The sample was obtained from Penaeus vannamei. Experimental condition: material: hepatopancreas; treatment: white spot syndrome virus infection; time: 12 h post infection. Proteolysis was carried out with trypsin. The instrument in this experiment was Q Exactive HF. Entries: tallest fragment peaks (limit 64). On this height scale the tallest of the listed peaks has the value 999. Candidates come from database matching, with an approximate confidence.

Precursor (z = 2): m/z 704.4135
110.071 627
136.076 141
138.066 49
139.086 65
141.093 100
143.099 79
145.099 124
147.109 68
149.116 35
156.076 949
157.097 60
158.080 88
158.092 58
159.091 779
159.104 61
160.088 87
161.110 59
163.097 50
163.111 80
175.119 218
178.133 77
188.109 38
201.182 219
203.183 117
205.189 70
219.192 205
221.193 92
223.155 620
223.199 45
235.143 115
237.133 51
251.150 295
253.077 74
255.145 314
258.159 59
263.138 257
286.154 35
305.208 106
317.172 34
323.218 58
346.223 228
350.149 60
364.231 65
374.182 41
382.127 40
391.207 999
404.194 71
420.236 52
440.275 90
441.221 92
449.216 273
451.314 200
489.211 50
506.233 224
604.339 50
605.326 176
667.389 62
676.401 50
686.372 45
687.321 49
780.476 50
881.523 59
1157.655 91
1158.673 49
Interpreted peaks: 110.071 [Imm-H]; 223.155 [a2+]; 255.145 [b4-H2O++]; 251.150 [b2+]; 346.223 [b3-H2O+]; 451.314 [y1+]; 136.076 [Imm-Y]; 1157.655 [y7+]; 364.231 [b3+]; 667.389 [y3+]; 881.523 [y5+]; 780.476 [y4+]
Match: HILYTLSEK[iTRAQ8plex]
Estimated confidence: 0.99
Modifications: an iTRAQ 8-plex tag on K9
Precursor mass error: +3.4 ppm
Share of listed intensity explained: 28%
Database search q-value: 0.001
From protein: Nuclear pore complex protein Nup155 (C7M84_007132, A0A3R7PK19)
Location: 279-287
Organism: Penaeus vannamei
Precursor neutral mass: 1406.812 Da